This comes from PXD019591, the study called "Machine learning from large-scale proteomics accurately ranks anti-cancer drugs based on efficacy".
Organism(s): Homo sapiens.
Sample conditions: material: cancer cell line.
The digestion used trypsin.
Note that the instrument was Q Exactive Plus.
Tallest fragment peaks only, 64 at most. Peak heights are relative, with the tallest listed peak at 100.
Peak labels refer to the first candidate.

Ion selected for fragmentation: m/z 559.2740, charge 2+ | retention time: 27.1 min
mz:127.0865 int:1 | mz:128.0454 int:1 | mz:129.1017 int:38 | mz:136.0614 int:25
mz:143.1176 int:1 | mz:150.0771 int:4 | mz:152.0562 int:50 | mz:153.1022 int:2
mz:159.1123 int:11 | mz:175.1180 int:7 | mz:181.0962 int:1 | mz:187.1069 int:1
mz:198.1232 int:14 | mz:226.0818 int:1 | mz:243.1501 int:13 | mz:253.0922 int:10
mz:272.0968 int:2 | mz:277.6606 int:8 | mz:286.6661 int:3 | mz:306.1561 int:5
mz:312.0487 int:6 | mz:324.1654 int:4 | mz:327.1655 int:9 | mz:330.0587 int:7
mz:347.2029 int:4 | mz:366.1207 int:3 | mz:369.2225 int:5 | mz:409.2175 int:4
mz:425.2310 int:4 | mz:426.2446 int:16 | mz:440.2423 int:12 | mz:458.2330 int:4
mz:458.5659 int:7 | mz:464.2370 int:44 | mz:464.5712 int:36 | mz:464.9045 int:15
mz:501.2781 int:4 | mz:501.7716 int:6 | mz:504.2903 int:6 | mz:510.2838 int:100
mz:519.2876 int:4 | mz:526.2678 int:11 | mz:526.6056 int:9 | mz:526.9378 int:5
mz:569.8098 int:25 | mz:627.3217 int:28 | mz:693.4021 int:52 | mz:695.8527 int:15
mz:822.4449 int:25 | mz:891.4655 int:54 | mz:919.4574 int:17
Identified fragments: y1+ 175.1180; b2-H3PO4+ 198.1232; b3-H3PO4+ 327.1655; y7++ 347.2029; y3+ 369.2225; y4-NH3+ 409.2175; y4+ 426.2446; precursor-H3PO4++ 510.2838; PAVGPP internal 519.2876; y7+ 693.4021; y8+ 822.4449; y9-H3PO4+ 891.4655
Call: KS(ph)EPAVGPPR
How sure: 0.99
Elemental formula: C45H77N14O17P; Intensity explained: 40%; Bonds covered: 5 of 9; Source protein: Sorbin and SH3 domain-containing protein 2 (SORBS2, O94875); Position in protein: 258-267; Organism: Homo sapiens; Neutral mass: 1116.533 Da; Order not fixed by the main ion series: K1-S2, P4-V6